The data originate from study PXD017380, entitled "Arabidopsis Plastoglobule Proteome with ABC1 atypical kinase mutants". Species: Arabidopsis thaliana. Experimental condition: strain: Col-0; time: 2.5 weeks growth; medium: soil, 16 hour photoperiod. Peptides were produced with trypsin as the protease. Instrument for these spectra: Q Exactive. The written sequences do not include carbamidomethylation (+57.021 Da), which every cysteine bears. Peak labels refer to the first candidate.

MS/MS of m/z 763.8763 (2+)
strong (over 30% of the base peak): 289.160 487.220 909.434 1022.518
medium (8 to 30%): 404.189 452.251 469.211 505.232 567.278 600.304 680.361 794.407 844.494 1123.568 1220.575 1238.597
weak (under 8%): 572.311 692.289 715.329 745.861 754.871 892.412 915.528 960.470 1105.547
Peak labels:
289.160  b2
452.251  y4
487.220  b4-H2O
505.232  b4
567.278  y5
600.304  b5-H2O
680.361  y6
715.329  b6-H2O
754.871  parent-H2O 2+
794.407  y7
892.412  y8-NH3
909.434  y8
960.470  b8
1022.518  y9
1105.547  y10-H2O
1123.568  y10
1220.575  y11-H2O
1238.597  y11
Peptide call: [Formyl]-LFDTIDNLDYAAK - 90%
Modified residues: formylation on the N-terminus
Molecular formula: C69H103N15O24
Theoretical neutral mass: 1525.7300 Da
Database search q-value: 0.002
Measured neutral mass: 1525.738 Da